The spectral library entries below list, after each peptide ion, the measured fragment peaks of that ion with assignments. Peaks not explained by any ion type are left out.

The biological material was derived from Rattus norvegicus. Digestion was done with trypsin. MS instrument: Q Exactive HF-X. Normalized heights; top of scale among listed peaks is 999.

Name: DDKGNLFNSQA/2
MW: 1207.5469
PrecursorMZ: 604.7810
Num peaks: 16
201.09 570 y2-NH3
218.11 273 y2
288.12 247 y3-NH3
305.15 158 y3
349.15 194 internal-FNS
416.18 194 b4
419.19 155 y4
444.19 163 b8-NH3(2+)
487.22 220 b9-H2O(2+)
530.22 286 b5
615.31 270 a6
626.28 285 b6-NH3
643.30 999 b6
773.34 279 b7-NH3
790.37 272 b7
904.41 195 b8
Confidence: confident

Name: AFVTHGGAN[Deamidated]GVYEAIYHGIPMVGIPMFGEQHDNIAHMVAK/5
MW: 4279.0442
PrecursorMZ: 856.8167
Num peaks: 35
218.15 112 y2
229.10 277 internal-PM
317.22 121 y3
385.19 140 internal-PMVG
448.26 114 y4
556.29 85 b5
562.23 64 internal-PMFGE
568.28 56 y10(2+)
585.32 131 y5
608.96 381 y16(3+)
613.31 58 b6
656.36 100 y6
688.32 66 b14(2+)
725.35 162 y13(2+)
741.36 109 b8
790.36 67 y14-NH3(2+)
798.88 408 y14(2+)
864.40 187 y15(2+)
883.48 76 y8
895.42 81 b10-H2O
904.42 77 y16-NH3(2+)
912.93 999 y16(2+)
923.43 415 b18(2+)
979.98 625 b19(2+)
997.99 79 y18(2+)
998.49 164 y9
1012.48 153 b11
1094.02 162 b21(2+)
1135.57 104 y10
1143.55 65 b22(2+)
1172.08 382 b23(2+)
1228.61 64 b24(2+)
1375.63 65 b14
1488.71 97 b15
1651.77 67 b16
Confidence: probable

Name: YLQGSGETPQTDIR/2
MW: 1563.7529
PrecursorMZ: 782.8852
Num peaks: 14
249.16 770 a2
277.15 220 b2
288.20 907 y2
405.21 109 b3
504.27 91 y4
635.80 319 y12-H2O(2+)
729.39 999 y6
830.43 421 y7
959.47 109 y8
1016.50 465 y9
1103.54 319 y10
1160.55 957 y11
1271.58 155 y12-NH3
1288.61 206 y12
Confidence: confident

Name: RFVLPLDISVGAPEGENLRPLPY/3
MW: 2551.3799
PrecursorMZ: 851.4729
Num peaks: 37
213.16 129 internal-VL
244.13 92 internal-SVG
279.13 691 y2
298.14 118 internal-APE
307.20 72 b5(2+)
326.17 226 internal-PLD
403.25 51 b3
421.25 104 b7(2+)
512.30 212 b9-H2O(2+)
516.33 457 b4
521.31 173 b9(2+)
561.84 60 b10-H2O(2+)
599.36 65 b11(2+)
642.83 274 y11(2+)
645.37 139 y5
726.46 194 b6
758.46 52 y6
824.46 50 b7-NH3
841.49 954 b7
872.50 131 y7
954.58 108 b8
1001.55 60 y8
1023.60 336 b9-H2O
1032.57 113 b19(2+)
1041.61 243 b9
1058.56 292 y9
1112.69 74 a10
1123.65 144 b10-NH3
1137.64 99 b21(2+)
1140.67 65 b10
1187.61 136 y10
1197.69 115 b11
1240.74 208 a12
1268.74 264 b12
1284.66 999 y11
1355.70 74 y12
1412.72 337 y13
Confidence: probable

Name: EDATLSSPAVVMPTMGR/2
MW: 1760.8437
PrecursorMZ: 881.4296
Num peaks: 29
215.14 59 internal-TL
217.08 39 a2
227.07 35 b2-H2O
232.14 49 y2
245.08 117 b2
288.12 55 a3
298.10 64 b3-H2O
316.11 88 b3
399.15 275 b4-H2O
417.16 92 b4
502.25 52 a5
512.23 116 b5-H2O
529.78 23 y10(2+)
530.25 27 b5
544.25 73 y5-NH3
561.28 349 y5
599.27 38 b6-H2O
617.28 25 b6
675.30 40 y6-NH3
686.29 31 b7-H2O
692.32 267 y6
791.39 249 y7
890.46 100 y8
961.49 52 y9
1058.55 999 y10
1145.58 359 y11
1214.61 25 y12-H2O
1232.61 574 y12
1345.69 145 y13
Confidence: confident